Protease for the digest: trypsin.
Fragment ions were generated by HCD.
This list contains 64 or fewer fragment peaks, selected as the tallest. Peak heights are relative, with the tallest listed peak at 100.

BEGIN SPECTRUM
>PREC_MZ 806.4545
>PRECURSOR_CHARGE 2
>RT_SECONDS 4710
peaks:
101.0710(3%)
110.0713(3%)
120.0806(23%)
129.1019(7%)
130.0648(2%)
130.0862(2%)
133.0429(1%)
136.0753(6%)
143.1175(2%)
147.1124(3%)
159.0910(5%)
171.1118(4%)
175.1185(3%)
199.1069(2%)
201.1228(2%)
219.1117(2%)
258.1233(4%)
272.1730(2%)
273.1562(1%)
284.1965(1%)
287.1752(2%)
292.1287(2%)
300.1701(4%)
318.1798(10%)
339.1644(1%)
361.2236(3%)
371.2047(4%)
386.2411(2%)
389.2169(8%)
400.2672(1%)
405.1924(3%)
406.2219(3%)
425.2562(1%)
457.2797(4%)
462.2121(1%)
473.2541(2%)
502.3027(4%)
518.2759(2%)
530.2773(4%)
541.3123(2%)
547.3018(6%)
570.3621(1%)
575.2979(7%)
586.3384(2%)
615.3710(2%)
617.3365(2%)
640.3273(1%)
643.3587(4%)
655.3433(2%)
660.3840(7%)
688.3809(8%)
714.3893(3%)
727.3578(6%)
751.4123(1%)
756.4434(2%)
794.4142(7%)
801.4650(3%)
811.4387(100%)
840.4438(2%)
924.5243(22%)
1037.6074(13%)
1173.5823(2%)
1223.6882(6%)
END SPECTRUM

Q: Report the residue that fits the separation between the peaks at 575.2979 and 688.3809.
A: Here the gap is 113.0830, a match for leucine or isoleucine (L/I) with its residue mass of 113.0841.

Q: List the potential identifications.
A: {"GLFAWLIPPSLNQR": "99%"}

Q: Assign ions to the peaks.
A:
m/z 175.1185: y1
m/z 617.3365: y5
m/z 714.3893: y6
m/z 811.4387: y7
m/z 406.2219: y7(2+)
m/z 924.5243: y8
m/z 1037.6074: y9
m/z 1223.6882: y10
m/z 171.1118: b2
m/z 318.1798: b3
m/z 389.2169: b4
m/z 575.2979: b5
m/z 688.3809: b6
m/z 801.4650: b7
m/z 794.4142: y7-17
m/z 300.1701: b3-18
m/z 371.2047: b4-18
m/z 143.1175: a2
m/z 361.2236: a4
m/z 547.3018: a5
m/z 660.3840: a6
m/z 201.1228: internal SL
m/z 219.1117: internal FA
m/z 258.1233: internal AW
m/z 405.1924: internal FAW
m/z 518.2759: internal LFAW
m/z 101.0710: imm Q
m/z 120.0806: imm F
m/z 159.0910: imm W